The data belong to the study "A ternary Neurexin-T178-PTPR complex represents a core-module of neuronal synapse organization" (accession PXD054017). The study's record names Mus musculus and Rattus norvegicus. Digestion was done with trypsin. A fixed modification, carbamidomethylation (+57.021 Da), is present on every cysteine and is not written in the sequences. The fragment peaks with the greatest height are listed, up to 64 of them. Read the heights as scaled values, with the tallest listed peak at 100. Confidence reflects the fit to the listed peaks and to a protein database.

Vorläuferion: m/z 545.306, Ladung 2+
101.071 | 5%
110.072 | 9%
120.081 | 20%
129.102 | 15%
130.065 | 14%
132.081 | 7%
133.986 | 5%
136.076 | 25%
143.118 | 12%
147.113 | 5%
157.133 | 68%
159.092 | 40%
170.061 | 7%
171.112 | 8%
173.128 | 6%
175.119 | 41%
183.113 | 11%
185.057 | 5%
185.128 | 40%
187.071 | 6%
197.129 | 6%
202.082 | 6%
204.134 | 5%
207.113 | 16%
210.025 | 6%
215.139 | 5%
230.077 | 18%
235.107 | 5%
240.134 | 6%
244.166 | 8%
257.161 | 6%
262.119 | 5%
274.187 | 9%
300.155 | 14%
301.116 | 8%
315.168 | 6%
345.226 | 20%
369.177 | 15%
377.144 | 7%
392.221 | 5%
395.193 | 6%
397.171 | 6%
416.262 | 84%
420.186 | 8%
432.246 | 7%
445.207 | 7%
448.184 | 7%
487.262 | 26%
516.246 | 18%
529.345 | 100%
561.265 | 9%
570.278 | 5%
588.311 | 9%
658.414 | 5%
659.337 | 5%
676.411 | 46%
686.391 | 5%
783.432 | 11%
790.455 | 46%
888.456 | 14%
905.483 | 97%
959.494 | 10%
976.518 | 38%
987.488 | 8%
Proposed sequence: LADNFIAAVR
Estimated confidence: confident, 99%
Modified residues: none
Elemental formula: C49H80N14O14
Theoretical neutral mass: 1088.5978 Da
Explained intensity: 68%
Bonds covered: 9 of 9
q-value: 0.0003
Order taken from the database: none
Explained peaks:
101.071 | 5% ?
110.072 | 9% ?
120.081 | 20% Imm-F
129.102 | 15% ?
130.065 | 14% ?
132.081 | 7% ?
133.986 | 5% ?
136.076 | 25% ?
143.118 | 12% AV-28 internal
147.113 | 5% ?
157.133 | 68% a2
159.092 | 40% ?
170.061 | 7% ?
171.112 | 8% AV internal
173.128 | 6% ?
175.119 | 41% y1
183.113 | 11% ?
185.057 | 5% ?
185.128 | 40% b2
187.071 | 6% AD internal
197.129 | 6% ?
202.082 | 6% DN-28 internal
204.134 | 5% ?
207.113 | 16% ?
210.025 | 6% ?
215.139 | 5% ?
230.077 | 18% DN internal
235.107 | 5% ?
240.134 | 6% ?
244.166 | 8% ?
257.161 | 6% y2-17
262.119 | 5% NF internal
274.187 | 9% y2
300.155 | 14% b3
301.116 | 8% ADN internal
315.168 | 6% ?
345.226 | 20% y3
369.177 | 15% ?
377.144 | 7% DNF internal
392.221 | 5% ?
395.193 | 6% ?
397.171 | 6% b4-17
416.262 | 84% y4
420.186 | 8% ?
432.246 | 7% ?
445.207 | 7% ?
448.184 | 7% ADNF internal
487.262 | 26% ?
516.246 | 18% ?
529.345 | 100% y5
561.265 | 9% b5
570.278 | 5% ?
588.311 | 9% ?
658.414 | 5% ?
659.337 | 5% ?
676.411 | 46% y6
686.391 | 5% ?
783.432 | 11% ?
790.455 | 46% y7
888.456 | 14% y8-17
905.483 | 97% y8
959.494 | 10% y9-17
976.518 | 38% y9
987.488 | 8% ?